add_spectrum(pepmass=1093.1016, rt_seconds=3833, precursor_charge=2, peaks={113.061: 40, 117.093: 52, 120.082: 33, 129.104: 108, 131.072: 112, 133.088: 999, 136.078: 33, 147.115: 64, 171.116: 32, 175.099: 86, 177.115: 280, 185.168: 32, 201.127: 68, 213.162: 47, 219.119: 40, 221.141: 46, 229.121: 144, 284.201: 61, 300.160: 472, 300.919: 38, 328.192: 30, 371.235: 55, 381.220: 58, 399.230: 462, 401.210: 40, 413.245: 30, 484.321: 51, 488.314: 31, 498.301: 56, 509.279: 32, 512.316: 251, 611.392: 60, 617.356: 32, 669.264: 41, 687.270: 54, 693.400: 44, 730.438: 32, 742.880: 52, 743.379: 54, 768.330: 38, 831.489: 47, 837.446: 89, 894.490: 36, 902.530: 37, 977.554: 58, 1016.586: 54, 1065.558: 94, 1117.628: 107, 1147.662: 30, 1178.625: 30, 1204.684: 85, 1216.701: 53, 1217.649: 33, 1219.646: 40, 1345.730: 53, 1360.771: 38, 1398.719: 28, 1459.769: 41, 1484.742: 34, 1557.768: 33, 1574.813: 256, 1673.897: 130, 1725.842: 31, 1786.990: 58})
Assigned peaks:
* 129.104 = y1-H2O
* 147.115 = y1
* 171.116 = int(AV)
* 185.168 = int(VL-CO)
* 201.127 = a2
* 213.162 = int(VL)
* 229.121 = b2
* 284.201 = int(IAV)
* 300.160 = b3
* 328.192 = int(LVN[+0.9840])
* 371.235 = a4
* 381.220 = b4-H2O
* 399.230 = b4
* 484.321 = a5
* 488.314 = y4
* 512.316 = b5
* 611.392 = b6
* 617.356 = y5
* 730.438 = y6
* 831.489 = y7
* 837.446 = y15 2+
* 902.530 = y8
* 1016.586 = y9
* 1117.628 = y10
* 1216.701 = y11
* 1345.730 = y12
* 1459.769 = y13
* 1557.768 = y14-NH3
* 1574.813 = y14
* 1673.897 = y15
* 1786.990 = y16
Interpretation: DIAVLVN[+0.9840]NEVTNATLEDIIK
Certainty: high
Other possibilities: DIAVLVNN[+0.9840]EVTNATLEDIIK [very low]
Positional isomers that this scan does not fully resolve.
Mass error: +16.5 ppm | Matched intensity: 53% | Source protein: Phenylalanine--tRNA ligase beta subunit (pheT, A0A1D2L887) | Species: Brochothrix thermosphacta | Stretches of unproven order: D1-I2, D17-I19

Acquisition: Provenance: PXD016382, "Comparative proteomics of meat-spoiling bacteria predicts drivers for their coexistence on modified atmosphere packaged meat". Recorded for this sample: material: bacterial cells; medium: meat simulation medium; time: exponential growth phase. The digest was prepared with trypsin. Spectra from Q Exactive HF-X, fragmentation method HCD.